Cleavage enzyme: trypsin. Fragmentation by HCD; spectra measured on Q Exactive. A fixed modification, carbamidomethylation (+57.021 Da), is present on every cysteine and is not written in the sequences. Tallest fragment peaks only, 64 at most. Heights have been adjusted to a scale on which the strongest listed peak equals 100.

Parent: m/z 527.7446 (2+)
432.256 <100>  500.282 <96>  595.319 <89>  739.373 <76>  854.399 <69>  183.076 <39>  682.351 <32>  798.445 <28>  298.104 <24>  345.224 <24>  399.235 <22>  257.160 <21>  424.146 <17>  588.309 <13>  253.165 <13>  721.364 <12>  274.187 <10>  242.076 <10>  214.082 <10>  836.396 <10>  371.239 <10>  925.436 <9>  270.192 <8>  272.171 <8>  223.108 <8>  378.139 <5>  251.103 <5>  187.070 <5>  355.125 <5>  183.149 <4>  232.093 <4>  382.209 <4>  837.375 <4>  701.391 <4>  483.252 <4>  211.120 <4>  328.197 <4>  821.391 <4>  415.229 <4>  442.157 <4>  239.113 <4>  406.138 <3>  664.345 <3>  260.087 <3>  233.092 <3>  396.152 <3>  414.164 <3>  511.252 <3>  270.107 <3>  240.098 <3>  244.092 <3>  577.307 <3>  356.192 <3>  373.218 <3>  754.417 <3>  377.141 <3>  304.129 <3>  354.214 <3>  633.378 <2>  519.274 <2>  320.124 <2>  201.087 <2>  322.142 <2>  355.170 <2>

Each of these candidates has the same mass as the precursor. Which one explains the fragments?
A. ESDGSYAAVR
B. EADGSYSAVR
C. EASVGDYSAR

B
Per candidate, the matched b and y ions number 3 for A, 9 for B and 3 for C.

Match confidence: near certain, 99%
Matched peaks:
183.076  b2-H2O
187.070  internal AD
201.087  b2
223.108  internal SY-CO
233.092  internal SY-H2O
242.076  internal DGS-H2O
244.092  internal ADG
251.103  internal SY
257.160  y2-NH3
260.087  internal DGS
274.187  y2
298.104  b3-H2O
328.197  y3-NH3
345.224  y3
355.125  b4-H2O
415.229  y4-NH3
432.256  y4
442.157  b5-H2O
577.307  y5-H2O
595.319  y5
664.345  y6-H2O
682.351  y6
721.364  y7-H2O
739.373  y7
836.396  y8-H2O
837.375  y8-NH3
854.399  y8
925.436  y9